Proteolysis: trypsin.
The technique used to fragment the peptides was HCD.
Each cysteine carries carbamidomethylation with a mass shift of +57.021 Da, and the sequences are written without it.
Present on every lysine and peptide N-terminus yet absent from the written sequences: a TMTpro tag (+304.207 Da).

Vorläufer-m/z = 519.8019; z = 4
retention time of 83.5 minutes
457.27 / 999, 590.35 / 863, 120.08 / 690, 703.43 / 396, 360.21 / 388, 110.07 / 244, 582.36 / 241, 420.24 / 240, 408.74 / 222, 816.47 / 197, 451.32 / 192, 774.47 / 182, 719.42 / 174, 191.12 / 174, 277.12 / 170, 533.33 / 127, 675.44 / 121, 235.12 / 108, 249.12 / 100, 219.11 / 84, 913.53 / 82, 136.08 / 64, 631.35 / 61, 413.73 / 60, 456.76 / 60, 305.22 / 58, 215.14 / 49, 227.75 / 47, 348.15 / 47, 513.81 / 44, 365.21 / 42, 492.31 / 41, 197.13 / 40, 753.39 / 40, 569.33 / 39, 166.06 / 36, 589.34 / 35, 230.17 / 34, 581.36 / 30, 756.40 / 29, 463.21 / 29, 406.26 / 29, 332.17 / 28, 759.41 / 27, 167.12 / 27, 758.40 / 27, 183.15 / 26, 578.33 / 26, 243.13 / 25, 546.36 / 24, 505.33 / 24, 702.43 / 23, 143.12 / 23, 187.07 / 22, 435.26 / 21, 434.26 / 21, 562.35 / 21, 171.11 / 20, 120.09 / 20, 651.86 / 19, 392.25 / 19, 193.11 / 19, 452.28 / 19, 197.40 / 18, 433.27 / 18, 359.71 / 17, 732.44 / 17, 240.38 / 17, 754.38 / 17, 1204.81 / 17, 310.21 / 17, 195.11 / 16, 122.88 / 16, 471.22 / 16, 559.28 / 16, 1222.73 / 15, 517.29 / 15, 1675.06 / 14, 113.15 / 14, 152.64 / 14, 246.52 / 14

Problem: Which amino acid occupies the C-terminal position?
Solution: Lysine, K.

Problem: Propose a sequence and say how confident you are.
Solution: {"DLGLAFEIPPHMK": "confident, 99%"}

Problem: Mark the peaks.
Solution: 457.27 -> y5^2 | 590.35 -> b3 | 120.08 -> imm F | 703.43 -> b4 | 360.21 -> y3^2 | 110.07 -> imm H | 582.36 -> y2 | 420.24 -> b1 | 408.74 -> y4^2 | 816.47 -> y4 | 451.32 -> y1 | 774.47 -> b5 | 719.42 -> y3 | 191.12 -> internal AF-CO | 277.12 -> internal FE | 533.33 -> b2 | 675.44 -> a4 | 235.12 -> internal PH | 249.12 -> internal FE-CO | 219.11 -> internal AF | 913.53 -> y5 | 305.22 -> whole tag | 215.14 -> internal EI-CO | 348.15 -> internal AFE | 513.81 -> y6^2 | 569.33 -> y7-H2O^2 | 463.21 -> internal PPHM | 332.17 -> internal PPH | 167.12 -> internal PP-CO | 578.33 -> y7^2 | 243.13 -> internal EI | 505.33 -> a2 | 143.12 -> internal LG-CO | 562.35 -> a3 | 171.11 -> internal LG | 651.86 -> y8^2 | 392.25 -> a1 | 195.11 -> internal PP

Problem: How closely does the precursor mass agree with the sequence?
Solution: With a calculated m/z of 519.8006, the error comes to +2.4 ppm.

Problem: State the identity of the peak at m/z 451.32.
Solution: The identity of the m/z 451.32 peak is y1: the last residue (K), charge 1+.

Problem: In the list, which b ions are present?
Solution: b1, b2, b3, b4 and b5.

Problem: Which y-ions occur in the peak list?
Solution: y1, y2, y3, y4, y5, y6, y7 and y8.